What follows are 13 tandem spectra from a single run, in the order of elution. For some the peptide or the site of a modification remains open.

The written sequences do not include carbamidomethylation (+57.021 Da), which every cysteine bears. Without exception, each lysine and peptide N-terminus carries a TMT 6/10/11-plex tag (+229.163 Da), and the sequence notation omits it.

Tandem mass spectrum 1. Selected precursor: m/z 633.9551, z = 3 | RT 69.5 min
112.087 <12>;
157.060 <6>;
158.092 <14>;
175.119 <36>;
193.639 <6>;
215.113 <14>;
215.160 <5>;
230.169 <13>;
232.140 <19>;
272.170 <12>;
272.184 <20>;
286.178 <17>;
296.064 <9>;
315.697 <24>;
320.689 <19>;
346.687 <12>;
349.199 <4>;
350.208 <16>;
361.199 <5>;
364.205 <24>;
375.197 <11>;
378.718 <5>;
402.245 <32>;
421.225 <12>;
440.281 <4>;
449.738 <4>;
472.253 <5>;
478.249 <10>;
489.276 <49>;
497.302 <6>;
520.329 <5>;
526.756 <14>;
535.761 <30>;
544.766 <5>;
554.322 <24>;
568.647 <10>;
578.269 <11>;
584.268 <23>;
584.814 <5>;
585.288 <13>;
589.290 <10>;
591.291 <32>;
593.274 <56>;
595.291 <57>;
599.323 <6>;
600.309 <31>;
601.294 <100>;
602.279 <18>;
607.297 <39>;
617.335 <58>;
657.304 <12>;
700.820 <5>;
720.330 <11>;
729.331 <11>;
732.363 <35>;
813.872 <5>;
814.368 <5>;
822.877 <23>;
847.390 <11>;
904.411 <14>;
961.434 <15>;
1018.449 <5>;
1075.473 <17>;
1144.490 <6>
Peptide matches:
* RAGGS[+79.9663]SGGGGDDQSGLGR (fairly high)
* RAGGSS[+79.9663]GGGGDDQSGLGR (very low)
These differ only in where the modification sits.
Interpreted peaks under the best match: 175.119 (y1), 232.140 (y2), 402.245 (y4), 489.276 (y5), 617.335 (y6), 732.363 (y7), 847.390 (y8), 904.411 (y9), 961.434 (y10), 1018.449 (y11), 1075.473 (y12), 193.639 (b1^2+), 286.178 (b4^2+), 158.092 (y1-NH3), 215.113 (y2-NH3), 472.253 (y5-NH3), 599.323 (y6-H2O), 600.309 (y6-NH3), 1144.490 (y13-H2O), 440.281 (b2-NH3), 497.302 (b3-NH3), 554.322 (b4-NH3), 320.689 (b5-H3PO4^2+), 364.205 (b6-H3PO4^2+), 421.225 (b8-H3PO4^2+), 449.738 (b9-H3PO4^2+), 478.249 (b10-H3PO4^2+), 535.761 (b11-H3PO4^2+), 593.274 (b12-H3PO4^2+), 657.304 (b13-H3PO4^2+), 700.820 (b14-H3PO4^2+), 729.331 (b15-H3PO4^2+), 601.294 (parent-H3PO4^3+), 112.087 (imm R-NH3), 230.169 (tag ion)

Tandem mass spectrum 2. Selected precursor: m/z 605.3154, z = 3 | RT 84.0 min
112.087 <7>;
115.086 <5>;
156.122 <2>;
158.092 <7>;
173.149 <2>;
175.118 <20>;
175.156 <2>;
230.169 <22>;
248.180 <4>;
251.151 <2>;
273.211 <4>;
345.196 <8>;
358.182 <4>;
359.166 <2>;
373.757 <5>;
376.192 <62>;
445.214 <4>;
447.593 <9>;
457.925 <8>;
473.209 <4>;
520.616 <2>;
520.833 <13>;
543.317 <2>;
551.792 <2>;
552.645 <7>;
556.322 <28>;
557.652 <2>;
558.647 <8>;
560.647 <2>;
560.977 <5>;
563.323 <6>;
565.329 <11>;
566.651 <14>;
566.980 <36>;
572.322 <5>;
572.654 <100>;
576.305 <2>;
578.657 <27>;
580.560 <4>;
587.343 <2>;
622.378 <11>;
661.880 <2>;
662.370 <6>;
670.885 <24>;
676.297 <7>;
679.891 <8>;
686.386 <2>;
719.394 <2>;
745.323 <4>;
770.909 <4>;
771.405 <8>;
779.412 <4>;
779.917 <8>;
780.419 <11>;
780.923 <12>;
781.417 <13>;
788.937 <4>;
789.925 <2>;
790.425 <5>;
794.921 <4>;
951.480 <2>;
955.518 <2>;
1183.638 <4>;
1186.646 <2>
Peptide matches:
* DRLKS[+79.9663]AGGN[+0.9840]GGSR (fairly high)
Interpreted peaks: 175.118 (y1), 376.192 (y4), 676.297 (y8), 345.196 (b1), 251.151 (b2^2+), 158.092 (y1-NH3), 358.182 (y4-H2O), 359.166 (y4-NH3), 473.209 (y5-H2O), 745.323 (y9-H3PO4), 551.792 (y10-H3PO4^2+), 686.386 (y12-H3PO4^2+), 520.833 (b5-H3PO4^2+), 670.885 (b9-H3PO4^2+), 572.654 (parent-H3PO4^3+), 112.087 (imm R-NH3), 230.169 (tag ion)

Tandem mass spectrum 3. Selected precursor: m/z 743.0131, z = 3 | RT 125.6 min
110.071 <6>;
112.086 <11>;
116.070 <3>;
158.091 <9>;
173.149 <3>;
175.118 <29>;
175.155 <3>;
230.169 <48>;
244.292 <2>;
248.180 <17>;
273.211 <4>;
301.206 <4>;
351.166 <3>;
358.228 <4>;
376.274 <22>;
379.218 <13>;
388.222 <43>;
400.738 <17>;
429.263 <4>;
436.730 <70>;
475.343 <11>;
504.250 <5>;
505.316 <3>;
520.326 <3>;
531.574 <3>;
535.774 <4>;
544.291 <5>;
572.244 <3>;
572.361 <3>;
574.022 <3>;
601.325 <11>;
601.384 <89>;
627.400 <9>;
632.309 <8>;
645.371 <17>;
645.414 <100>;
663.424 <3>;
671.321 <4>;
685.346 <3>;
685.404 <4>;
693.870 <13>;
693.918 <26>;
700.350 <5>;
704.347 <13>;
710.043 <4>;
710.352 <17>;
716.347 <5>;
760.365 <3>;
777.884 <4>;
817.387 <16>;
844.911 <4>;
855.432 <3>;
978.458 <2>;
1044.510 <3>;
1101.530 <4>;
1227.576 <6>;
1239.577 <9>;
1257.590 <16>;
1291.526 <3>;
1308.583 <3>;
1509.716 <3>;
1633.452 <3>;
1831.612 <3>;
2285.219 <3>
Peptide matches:
* QGWRN[+0.9840]S[+79.9663]SGGGLGGAGAGGAGSR (fairly high)
Interpreted peaks: 175.118 (y1), 504.250 (y6), 632.309 (y8), 760.365 (y10), 817.387 (y11), 1044.510 (y14), 1101.530 (y15), 358.228 (b1), 601.325 (b3), 379.218 (b4^2+), 436.730 (b5^2+), 158.091 (y1-NH3), 1257.590 (y17-H3PO4), 855.432 (b5-NH3), 777.884 (b15-H3PO4^2+), 710.352 (parent-H3PO4^3+), 112.086 (imm R-NH3), 230.169 (tag ion)

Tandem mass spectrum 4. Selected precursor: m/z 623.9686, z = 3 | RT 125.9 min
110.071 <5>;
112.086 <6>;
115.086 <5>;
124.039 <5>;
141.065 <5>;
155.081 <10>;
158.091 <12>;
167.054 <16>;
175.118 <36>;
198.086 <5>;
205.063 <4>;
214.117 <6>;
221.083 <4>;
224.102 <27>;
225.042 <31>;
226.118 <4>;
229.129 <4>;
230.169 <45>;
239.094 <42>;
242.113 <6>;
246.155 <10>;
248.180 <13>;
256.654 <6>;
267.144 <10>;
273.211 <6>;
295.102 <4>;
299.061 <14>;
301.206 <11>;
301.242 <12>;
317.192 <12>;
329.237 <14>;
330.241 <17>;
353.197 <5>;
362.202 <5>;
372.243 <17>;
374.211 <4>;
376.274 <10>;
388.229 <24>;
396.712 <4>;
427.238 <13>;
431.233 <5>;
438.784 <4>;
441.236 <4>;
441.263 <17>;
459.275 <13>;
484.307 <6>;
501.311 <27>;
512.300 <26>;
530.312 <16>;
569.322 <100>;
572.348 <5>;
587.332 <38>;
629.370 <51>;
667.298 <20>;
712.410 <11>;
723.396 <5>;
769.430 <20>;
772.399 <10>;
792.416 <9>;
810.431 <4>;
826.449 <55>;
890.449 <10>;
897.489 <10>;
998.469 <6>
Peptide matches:
* AAS[+79.9663]AGPGSAGGM[+15.9949]GALAAAR selected as M+1 (low)
* AASAGPGS[+79.9663]AGGM[+15.9949]GALAAAR selected as M+1 (low)
These differ only in where the modification sits.
Interpreted peaks under the best match: 175.118 (y1), 246.155 (y2), 317.192 (y3), 388.229 (y4), 501.311 (y5), 572.348 (y6), 629.370 (y7), 890.449 (y10), 301.206 (b1), 372.243 (b2), 667.298 (b5), 158.091 (y1-NH3), 229.129 (y2-NH3), 712.410 (y8-CH4SO), 769.430 (y9-CH4SO), 826.449 (y10-CH4SO), 897.489 (y11-CH4SO), 441.263 (b3-H3PO4), 512.300 (b4-H3PO4), 569.322 (b5-H3PO4), 723.396 (b7-H3PO4), 810.431 (b8-H3PO4), 273.211 (a1), 155.081 (int. GP), 205.063 (int. GM[+15.9949]), 214.117 (int. AAA), 224.102 (int. PGS-H2O), 226.118 (int. AGP), 242.113 (int. PGS), 112.086 (imm R-NH3), 230.169 (tag ion)

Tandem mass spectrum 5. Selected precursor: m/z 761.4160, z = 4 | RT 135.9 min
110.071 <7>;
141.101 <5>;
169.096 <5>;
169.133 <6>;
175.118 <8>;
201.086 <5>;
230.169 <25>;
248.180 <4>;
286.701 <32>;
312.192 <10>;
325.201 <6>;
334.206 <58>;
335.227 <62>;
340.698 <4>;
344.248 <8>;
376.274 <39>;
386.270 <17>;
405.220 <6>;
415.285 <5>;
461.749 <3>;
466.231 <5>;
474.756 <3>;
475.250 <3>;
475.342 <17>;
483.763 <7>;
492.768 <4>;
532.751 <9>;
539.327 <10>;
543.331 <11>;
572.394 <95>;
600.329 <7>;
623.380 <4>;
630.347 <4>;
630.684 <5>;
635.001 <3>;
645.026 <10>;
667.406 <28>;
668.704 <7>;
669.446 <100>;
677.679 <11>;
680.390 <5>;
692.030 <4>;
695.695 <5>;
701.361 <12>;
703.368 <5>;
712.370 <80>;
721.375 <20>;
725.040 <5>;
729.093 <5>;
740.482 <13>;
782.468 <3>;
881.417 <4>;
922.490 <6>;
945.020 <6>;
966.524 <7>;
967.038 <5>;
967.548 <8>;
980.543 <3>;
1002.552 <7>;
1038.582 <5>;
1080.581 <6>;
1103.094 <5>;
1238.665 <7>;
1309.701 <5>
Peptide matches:
* RPTTPS[+79.9663]N[+0.9840]GKPGAAAGAGAAEAPPVK selected as M+1 (fairly high)
Interpreted peaks: 376.274 (y1), 475.342 (y2), 572.394 (y3), 286.701 (y3^2+), 669.446 (y4), 335.227 (y4^2+), 740.482 (y5), 386.270 (b1), 782.468 (b5), 532.751 (b7^2+), 635.001 (b15^3+), 677.679 (b17^3+), 701.361 (b18^3+), 725.040 (b19^3+), 1038.582 (y19-NH3^2+), 667.406 (b4-H2O), 334.206 (b4-H2O^2+), 466.231 (b6-H2O^2+), 966.524 (b7-H3PO4), 483.763 (b7-H3PO4^2+), 967.038 (b17-H3PO4^2+), 1002.552 (b18-H3PO4^2+), 141.101 (int. AP-CO), 169.096 (int. AP), 201.086 (int. AE), 415.285 (int. GK), 230.169 (tag ion)

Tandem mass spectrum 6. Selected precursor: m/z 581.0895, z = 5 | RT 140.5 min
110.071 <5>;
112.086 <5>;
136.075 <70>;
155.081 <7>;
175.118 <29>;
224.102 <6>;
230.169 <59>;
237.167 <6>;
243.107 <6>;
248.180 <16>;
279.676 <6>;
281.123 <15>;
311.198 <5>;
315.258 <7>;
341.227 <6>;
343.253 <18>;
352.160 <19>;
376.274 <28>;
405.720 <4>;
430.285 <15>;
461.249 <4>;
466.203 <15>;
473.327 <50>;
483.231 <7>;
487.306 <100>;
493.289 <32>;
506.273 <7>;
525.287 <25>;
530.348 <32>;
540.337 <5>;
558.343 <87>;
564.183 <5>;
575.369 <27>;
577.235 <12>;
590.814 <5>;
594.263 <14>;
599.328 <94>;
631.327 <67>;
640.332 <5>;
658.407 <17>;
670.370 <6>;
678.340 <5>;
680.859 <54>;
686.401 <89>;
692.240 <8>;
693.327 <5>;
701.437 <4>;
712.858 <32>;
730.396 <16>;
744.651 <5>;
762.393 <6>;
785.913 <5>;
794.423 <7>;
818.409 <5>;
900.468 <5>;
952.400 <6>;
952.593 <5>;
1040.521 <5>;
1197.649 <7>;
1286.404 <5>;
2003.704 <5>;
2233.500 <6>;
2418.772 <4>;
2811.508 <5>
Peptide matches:
* ISGAQPGS[+79.9663]GANQVYPDKQNM[+15.9949]QR selected as M+1 (fairly high)
Interpreted peaks: 175.118 (y1), 525.287 (y6^2+), 631.327 (y8^2+), 712.858 (y9^2+), 762.393 (y10^2+), 343.253 (b1), 430.285 (b2), 487.306 (b3), 558.343 (b4), 686.401 (b5), 493.289 (y6-CH4SO^2+), 1197.649 (y8-CH4SO), 599.328 (y8-CH4SO^2+), 680.859 (y9-CH4SO^2+), 730.396 (y10-CH4SO^2+), 540.337 (b4-H2O), 315.258 (a1), 530.348 (a4), 658.407 (a5), 155.081 (int. PG), 243.107 (int. NQ), 564.183 (int. PGS[+79.9663]GAN), 112.086 (imm R-NH3), 136.075 (imm Y), 230.169 (tag ion)

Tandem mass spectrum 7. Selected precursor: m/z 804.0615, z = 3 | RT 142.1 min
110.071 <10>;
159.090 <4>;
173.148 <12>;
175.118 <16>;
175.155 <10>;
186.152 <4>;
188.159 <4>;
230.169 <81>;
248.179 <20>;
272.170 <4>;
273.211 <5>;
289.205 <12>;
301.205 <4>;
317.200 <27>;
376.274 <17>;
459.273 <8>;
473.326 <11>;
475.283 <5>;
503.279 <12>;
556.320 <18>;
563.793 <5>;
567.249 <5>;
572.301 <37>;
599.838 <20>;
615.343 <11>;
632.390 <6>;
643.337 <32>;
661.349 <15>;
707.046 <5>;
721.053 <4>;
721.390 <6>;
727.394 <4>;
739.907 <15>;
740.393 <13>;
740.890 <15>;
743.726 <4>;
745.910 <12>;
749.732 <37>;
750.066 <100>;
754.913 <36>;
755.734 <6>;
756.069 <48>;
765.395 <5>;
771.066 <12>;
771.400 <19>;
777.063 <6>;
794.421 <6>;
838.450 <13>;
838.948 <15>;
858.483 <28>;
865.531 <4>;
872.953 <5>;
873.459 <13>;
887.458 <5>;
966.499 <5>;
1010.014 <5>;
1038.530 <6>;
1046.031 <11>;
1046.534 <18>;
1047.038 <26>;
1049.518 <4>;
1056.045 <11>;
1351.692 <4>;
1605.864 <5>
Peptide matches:
* SWS[+79.9663]APPM[+15.9949]ESPRPEQQK selected as M+1 (fairly high)
* SWSAPPM[+15.9949]ES[+79.9663]PRPEQQK selected as M+1 (very low)
These differ only in where the modification sits.
Interpreted peaks under the best match: 376.274 (y1), 632.390 (y3), 858.483 (y5), 556.320 (y7^2+), 599.838 (y8^2+), 317.200 (b1), 503.279 (b2), 572.301 (b3-H3PO4), 643.337 (b4-H3PO4), 740.393 (b5-H3PO4), 289.205 (a1), 475.283 (a2), 771.066 (parent-H3PO4^3+), 159.090 (imm W), 230.169 (tag ion), 771.400 (parent-H3PO4^3+ iso1)

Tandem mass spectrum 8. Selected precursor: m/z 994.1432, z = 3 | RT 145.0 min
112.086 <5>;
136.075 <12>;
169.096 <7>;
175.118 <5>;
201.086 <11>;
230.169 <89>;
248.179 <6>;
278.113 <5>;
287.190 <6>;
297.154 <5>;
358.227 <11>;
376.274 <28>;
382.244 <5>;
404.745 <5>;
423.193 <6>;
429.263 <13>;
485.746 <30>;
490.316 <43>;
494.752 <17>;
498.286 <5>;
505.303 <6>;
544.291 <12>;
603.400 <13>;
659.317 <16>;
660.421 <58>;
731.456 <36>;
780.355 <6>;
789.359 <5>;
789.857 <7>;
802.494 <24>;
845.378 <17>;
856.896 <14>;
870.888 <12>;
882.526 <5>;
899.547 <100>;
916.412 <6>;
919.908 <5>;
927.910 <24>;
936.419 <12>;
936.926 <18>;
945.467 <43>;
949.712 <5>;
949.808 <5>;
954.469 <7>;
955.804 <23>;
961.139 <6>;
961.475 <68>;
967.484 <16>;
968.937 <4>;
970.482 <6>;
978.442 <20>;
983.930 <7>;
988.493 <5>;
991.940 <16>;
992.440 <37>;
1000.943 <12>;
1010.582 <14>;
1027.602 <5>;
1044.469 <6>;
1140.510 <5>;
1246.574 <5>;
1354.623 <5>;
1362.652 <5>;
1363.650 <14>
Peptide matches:
* GAASNRSDEYGGGGS[+79.9663]YNQPAAGLNK selected as M+1 (fairly high)
* GAAS[+79.9663]NRSDEYGGGGSYNQPAAGLNK selected as M+1 (very low)
These differ only in where the modification sits.
Interpreted peaks under the best match: 376.274 (y1), 490.316 (y2), 603.400 (y3), 660.421 (y4), 731.456 (y5), 802.494 (y6), 899.547 (y7), 1027.602 (y8), 287.190 (b1), 358.227 (b2), 429.263 (b3), 988.493 (b8), 494.752 (b8^2+), 882.526 (y7-NH3), 1010.582 (y8-NH3), 498.286 (b4-H2O), 970.482 (b8-H2O), 485.746 (b8-H2O^2+), 789.359 (b15-H3PO4^2+), 870.888 (b16-H3PO4^2+), 927.910 (b17-H3PO4^2+), 991.940 (b18-H3PO4^2+), 961.139 (parent-H3PO4^3+), 169.096 (int. PA), 278.113 (int. YN), 297.154 (int. QPA), 112.086 (imm R-NH3), 136.075 (imm Y), 230.169 (tag ion), 789.857 (b15-H3PO4^2+ iso1), 961.475 (parent-H3PO4^3+ iso1), 992.440 (b18-H3PO4^2+ iso1)

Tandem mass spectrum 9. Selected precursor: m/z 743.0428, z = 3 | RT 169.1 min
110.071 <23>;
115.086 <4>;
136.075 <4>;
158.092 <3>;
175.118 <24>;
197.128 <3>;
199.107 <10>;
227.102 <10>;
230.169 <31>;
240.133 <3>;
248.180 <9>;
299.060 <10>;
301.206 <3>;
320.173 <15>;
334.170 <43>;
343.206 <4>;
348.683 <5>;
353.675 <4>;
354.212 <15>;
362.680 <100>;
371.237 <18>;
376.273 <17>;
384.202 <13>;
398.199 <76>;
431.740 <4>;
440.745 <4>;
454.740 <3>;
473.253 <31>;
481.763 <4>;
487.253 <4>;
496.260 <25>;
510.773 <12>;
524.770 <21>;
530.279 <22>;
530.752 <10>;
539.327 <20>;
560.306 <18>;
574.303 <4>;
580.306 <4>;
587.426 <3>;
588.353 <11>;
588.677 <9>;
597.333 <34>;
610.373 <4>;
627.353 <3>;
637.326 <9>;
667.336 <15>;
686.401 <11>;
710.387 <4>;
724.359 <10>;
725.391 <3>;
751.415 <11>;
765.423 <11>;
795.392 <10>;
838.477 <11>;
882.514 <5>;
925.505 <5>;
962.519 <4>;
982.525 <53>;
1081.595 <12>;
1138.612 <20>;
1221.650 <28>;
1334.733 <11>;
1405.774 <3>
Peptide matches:
* AGN[+0.9840]GHGALT[+79.9663]GVGSLQPEPVR (fairly high)
Interpreted peaks: 175.118 (y1), 371.237 (y3), 597.333 (y5), 725.391 (y6), 838.477 (y7), 925.505 (y8), 982.525 (y9), 1081.595 (y10), 1138.612 (y11), 301.206 (b1), 473.253 (b3), 530.279 (b4), 667.336 (b5), 334.170 (b5^2+), 724.359 (b6), 362.680 (b6^2+), 795.392 (b7), 398.199 (b7^2+), 454.740 (b8^2+), 158.092 (y1-NH3), 354.212 (y3-NH3), 580.306 (y5-NH3), 1221.650 (y12-H3PO4), 1334.733 (y13-H3PO4), 1405.774 (y14-H3PO4), 353.675 (b6-H2O^2+), 496.260 (b9-H3PO4^2+), 524.770 (b10-H3PO4^2+), 574.303 (b11-H3PO4^2+), 197.128 (int. PV), 199.107 (int. PE-CO), 227.102 (int. PE), 110.071 (imm H), 230.169 (tag ion)

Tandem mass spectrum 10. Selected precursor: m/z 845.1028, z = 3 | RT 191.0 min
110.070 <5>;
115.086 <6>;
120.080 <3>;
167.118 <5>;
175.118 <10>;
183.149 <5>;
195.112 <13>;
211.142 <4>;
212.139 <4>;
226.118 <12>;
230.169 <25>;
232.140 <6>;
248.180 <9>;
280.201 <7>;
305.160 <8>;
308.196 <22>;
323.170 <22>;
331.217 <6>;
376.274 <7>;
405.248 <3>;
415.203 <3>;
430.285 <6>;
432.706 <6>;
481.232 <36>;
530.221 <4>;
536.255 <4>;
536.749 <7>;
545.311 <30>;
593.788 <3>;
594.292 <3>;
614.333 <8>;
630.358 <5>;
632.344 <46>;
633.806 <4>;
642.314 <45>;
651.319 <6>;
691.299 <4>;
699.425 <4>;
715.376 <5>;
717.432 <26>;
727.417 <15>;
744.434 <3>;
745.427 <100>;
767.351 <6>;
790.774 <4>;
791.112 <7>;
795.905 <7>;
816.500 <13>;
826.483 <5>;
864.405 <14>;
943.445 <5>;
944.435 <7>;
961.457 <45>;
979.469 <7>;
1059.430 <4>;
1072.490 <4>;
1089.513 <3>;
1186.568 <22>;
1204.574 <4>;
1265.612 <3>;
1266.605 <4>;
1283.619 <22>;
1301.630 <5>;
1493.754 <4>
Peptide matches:
* TVDSLVPPLPPQPPSHQNS[+79.9663]GR selected as M+1 (medium)
* TVDSLVPPLPPQPPS[+79.9663]HQNSGR selected as M+1 (very low)
These differ only in where the modification sits.
Interpreted peaks under the best match: 175.118 (y1), 232.140 (y2), 1059.430 (y9), 530.221 (y9^2+), 691.299 (y12^2+), 331.217 (b1), 430.285 (b2), 545.311 (b3), 632.344 (b4), 745.427 (b5), 415.203 (y4-H3PO4), 767.351 (y7-H3PO4), 864.405 (y8-H3PO4), 432.706 (y8-H3PO4^2+), 961.457 (y9-H3PO4), 481.232 (y9-H3PO4^2+), 1089.513 (y10-H3PO4), 1186.568 (y11-H3PO4), 593.788 (y11-H3PO4^2+), 1283.619 (y12-H3PO4), 642.314 (y12-H3PO4^2+), 1493.754 (y14-H3PO4), 795.905 (y15-H3PO4^2+), 614.333 (b4-H2O), 727.417 (b5-H2O), 826.483 (b6-H2O), 717.432 (a5), 167.118 (int. PP-CO), 183.149 (int. PL-CO), 195.112 (int. PP), 211.142 (int. PL), 226.118 (int. PQ), 308.196 (int. PPL), 323.170 (int. PPQ), 405.248 (int. PPLP), 630.358 (int. PPLPPQ), 110.070 (imm H), 230.169 (tag ion), 594.292 (y11-H3PO4^2+ iso1)

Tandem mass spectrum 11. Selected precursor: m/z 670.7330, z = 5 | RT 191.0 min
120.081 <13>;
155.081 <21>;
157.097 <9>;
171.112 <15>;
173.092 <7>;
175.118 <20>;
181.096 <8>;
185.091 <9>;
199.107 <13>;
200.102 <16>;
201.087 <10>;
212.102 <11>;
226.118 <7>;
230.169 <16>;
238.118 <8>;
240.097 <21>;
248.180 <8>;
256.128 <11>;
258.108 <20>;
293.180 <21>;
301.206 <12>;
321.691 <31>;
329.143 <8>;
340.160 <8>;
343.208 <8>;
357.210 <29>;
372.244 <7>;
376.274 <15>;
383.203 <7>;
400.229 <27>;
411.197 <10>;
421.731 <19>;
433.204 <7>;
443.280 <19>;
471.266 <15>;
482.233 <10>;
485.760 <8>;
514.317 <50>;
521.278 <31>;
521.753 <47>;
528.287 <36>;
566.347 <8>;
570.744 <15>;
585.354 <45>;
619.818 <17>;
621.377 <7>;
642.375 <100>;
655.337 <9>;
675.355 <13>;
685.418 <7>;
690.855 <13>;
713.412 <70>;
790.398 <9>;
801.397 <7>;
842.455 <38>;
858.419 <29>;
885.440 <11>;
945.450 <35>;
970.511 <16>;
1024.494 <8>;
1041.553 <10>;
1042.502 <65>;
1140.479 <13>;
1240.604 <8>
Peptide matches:
* AAAAAGAEQAGTGAAAAGLAATGPTPSGGS[+79.9663]FGAGPAR selected as M+1 (high)
Interpreted peaks: 175.118 (y1), 343.208 (y3), 400.229 (y4), 471.266 (y5), 528.287 (y6), 675.355 (y7), 1140.479 (y12), 570.744 (y12^2+), 301.206 (b1), 372.244 (b2), 443.280 (b3), 514.317 (b4), 585.354 (b5), 642.375 (b6), 713.412 (b7), 842.455 (b8), 970.511 (b9), 1041.553 (b10), 383.203 (y4-NH3), 801.397 (y9-H3PO4), 858.419 (y10-H3PO4), 945.450 (y11-H3PO4), 1042.502 (y12-H3PO4), 521.753 (y12-H3PO4^2+), 1240.604 (y14-H3PO4), 685.418 (a7), 155.081 (int. GP), 157.097 (int. PS-CO), 171.112 (int. GL), 173.092 (int. AT), 181.096 (int. PT-H2O), 185.091 (int. PS), 199.107 (int. PT), 200.102 (int. QA), 201.087 (int. AE), 226.118 (int. AGP), 238.118 (int. TGP-H2O), 240.097 (int. EQ-H2O), 256.128 (int. TGP), 258.108 (int. EQ), 329.143 (int. AEQ), 357.210 (int. LAAT), 120.081 (imm F), 230.169 (tag ion)

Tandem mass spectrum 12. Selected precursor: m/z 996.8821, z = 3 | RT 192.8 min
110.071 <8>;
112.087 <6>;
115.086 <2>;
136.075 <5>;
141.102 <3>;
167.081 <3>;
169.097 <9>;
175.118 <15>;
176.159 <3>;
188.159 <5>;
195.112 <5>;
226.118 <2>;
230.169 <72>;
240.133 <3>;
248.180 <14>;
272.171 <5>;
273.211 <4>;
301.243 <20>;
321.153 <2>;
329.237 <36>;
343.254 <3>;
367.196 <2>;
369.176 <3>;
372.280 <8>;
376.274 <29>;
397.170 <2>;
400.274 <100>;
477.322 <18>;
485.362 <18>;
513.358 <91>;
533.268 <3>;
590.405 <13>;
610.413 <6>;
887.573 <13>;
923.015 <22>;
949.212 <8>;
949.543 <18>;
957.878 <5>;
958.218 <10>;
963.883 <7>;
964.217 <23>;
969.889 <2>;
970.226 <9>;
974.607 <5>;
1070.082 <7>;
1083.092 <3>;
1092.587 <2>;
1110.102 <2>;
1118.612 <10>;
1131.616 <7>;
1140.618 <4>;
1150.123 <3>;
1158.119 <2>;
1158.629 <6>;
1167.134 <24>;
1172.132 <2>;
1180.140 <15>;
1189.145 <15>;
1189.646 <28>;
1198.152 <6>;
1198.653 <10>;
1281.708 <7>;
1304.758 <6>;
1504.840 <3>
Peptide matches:
* VALPPPATS[+79.9663]PSRAEGTATSPSLLTK selected as M+1 (medium)
* VALPPPAT[+79.9663]SPSRAEGTATSPSLLTK selected as M+1 (very low)
These differ only in where the modification sits.
Interpreted peaks under the best match: 376.274 (y1), 477.322 (y2), 590.405 (y3), 887.573 (y6), 974.607 (y7), 1304.758 (y11), 1504.840 (y13), 923.015 (y16^2+), 329.237 (b1), 400.274 (b2), 513.358 (b3), 610.413 (b4), 1140.618 (y21-H3PO4^2+), 1189.145 (y22-H3PO4^2+), 301.243 (a1), 372.280 (a2), 485.362 (a3), 963.883 (parent-H3PO4^3+), 141.102 (int. PA-CO), 169.097 (int. PA), 195.112 (int. PP), 367.196 (int. PPAT), 112.087 (imm R-NH3), 230.169 (tag ion), 964.217 (parent-H3PO4^3+ iso1), 1189.646 (y22-H3PO4^2+ iso1)

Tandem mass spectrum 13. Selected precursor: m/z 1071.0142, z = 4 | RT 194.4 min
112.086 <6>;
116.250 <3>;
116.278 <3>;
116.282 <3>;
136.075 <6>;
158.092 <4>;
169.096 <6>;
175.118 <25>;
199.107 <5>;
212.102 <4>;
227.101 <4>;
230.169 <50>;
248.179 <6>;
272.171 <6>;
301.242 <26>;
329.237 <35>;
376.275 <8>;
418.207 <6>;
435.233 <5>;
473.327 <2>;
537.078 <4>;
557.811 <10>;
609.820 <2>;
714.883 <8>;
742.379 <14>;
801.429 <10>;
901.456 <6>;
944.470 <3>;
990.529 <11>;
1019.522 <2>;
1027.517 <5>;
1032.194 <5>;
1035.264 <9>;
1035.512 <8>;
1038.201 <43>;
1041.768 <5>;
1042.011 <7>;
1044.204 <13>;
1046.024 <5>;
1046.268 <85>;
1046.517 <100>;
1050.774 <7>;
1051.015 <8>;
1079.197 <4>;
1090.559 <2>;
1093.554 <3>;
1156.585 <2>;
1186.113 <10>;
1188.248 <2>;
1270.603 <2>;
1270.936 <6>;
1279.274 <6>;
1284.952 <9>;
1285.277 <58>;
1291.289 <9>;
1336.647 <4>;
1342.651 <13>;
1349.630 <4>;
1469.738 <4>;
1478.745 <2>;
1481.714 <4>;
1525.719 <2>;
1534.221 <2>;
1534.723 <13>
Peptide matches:
* VPTAYAGS[+79.9663]RPTTAASTSSGPNPFRDEFN[+0.9840]AASAGLANPYR selected as M+1 (low)
* VPTAY[+79.9663]AGSRPTTAASTSSGPNPFRDEFNAASAGLANPYR selected as M+2 (very low)
* VPT[+79.9663]AYAGSRPTTAASTSSGPNPFRDEFNAASAGLANPYR selected as M+2 (very low)
* VPTAYAGS[+79.9663]RPTTAASTSSGPNPFRDEFNAASAGLANPYR selected as M+2 (very low)
Interpreted peaks under the best match: 175.118 (y1), 435.233 (y3), 1019.522 (y10), 1090.559 (y11), 1481.714 (y14), 1270.603 (y24^2+), 1349.630 (y26^2+), 1534.723 (y30^2+), 329.237 (b1), 1342.651 (b24^2+), 158.092 (y1-NH3), 418.207 (y3-NH3), 1525.719 (y30-H2O^2+), 557.811 (b9-H3PO4^2+), 1093.554 (b21-H3PO4^2+), 301.242 (a1), 1046.268 (parent-H3PO4^4+), 112.086 (imm R-NH3), 136.075 (imm Y), 230.169 (tag ion), 1046.517 (parent-H3PO4^4+ iso1)

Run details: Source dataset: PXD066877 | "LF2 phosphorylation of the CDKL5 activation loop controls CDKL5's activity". This one is from Chlamydomonas reinhardtii. Digestion was done with trypsin. Fragmentation | HCD.